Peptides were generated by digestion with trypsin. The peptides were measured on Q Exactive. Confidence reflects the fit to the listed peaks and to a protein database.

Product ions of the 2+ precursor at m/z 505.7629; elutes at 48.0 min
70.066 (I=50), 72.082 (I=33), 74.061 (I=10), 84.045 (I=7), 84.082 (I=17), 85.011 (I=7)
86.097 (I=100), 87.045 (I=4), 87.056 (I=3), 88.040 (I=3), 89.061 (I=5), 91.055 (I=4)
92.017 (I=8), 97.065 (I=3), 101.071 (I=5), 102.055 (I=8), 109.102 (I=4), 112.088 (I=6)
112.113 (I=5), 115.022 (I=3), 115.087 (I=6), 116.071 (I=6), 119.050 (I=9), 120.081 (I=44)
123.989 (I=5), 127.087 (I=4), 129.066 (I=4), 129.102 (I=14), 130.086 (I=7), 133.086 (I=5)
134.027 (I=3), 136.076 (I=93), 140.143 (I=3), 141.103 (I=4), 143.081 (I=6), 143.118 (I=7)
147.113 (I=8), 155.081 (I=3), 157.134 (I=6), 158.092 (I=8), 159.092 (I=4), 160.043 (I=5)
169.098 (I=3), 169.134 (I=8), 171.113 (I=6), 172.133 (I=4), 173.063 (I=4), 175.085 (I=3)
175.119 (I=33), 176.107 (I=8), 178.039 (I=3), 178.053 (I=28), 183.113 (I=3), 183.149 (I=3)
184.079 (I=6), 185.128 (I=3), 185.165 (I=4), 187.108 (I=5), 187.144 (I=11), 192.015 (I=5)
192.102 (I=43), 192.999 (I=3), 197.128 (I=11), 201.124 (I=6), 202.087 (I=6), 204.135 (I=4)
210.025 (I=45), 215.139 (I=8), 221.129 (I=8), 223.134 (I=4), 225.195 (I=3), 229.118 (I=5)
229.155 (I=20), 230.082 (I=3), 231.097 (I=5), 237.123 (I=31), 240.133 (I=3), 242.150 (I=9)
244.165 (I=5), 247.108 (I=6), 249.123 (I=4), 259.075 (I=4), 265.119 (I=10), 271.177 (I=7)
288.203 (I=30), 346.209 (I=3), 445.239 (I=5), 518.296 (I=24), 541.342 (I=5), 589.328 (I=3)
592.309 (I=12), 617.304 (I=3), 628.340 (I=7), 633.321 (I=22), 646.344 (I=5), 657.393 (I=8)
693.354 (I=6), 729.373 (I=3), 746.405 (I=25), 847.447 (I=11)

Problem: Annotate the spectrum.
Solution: 175.12 y1+ +R, 288.20 y2+ +L, 518.30 y4+ +TE, 633.32 y5+ +D, 746.41 y6+ +I, 847.45 y7+ +T, 265.12 b2+ +YT, 158.09 y1-NH3+, 271.18 y2-NH3+, 729.37 y6-NH3+, 247.11 b2-H2O+, 237.12 a2+, 74.06 imm T, 84.05 imm E-H2O, 86.10 imm L/I, 88.04 imm D, 102.06 imm E, 112.09 imm R-NH3, 136.08 imm Y

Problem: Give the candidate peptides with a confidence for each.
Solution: YTIDTELR (very high, 99%)

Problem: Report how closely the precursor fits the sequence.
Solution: Calculation gives m/z 505.7613, hence an error of +3.2 ppm.